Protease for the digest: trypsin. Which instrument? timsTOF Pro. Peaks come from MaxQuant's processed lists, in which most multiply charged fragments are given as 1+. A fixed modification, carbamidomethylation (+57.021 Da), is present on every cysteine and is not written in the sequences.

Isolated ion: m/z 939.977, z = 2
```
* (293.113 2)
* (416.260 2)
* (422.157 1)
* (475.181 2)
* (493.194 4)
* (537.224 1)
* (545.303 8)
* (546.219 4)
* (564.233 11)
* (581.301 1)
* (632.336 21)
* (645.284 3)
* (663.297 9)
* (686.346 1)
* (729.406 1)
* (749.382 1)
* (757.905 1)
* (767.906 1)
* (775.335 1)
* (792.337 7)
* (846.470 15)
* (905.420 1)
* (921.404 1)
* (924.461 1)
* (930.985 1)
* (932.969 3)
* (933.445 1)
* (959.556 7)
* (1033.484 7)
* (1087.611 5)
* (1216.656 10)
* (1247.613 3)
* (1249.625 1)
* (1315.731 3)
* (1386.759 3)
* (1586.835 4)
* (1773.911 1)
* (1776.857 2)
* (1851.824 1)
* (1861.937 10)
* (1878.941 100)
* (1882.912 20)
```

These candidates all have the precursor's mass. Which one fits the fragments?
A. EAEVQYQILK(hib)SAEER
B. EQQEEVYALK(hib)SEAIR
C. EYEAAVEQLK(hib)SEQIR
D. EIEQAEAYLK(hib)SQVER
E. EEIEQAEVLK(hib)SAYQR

Choice C (EYEAAVEQLK(hib)SEQIR).

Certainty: 0.90
Annotation: 1878.941: precursor; 632.336: y5; 846.470: y6; 564.233: b5; 1216.656: y9; 663.297: b6; 545.303: y4; 1033.484: b9; 792.337: b7; 959.556: y7; 1087.611: y8; 1586.835: y13; 546.219: b5-H2O; 493.194: b4; 1386.759: y11; 645.284: b6-H2O; 1247.613: b10; 1315.731: y10; 475.181: b4-H2O; 416.260: y3; 293.113: b2; 422.157: b3; 729.406: y12++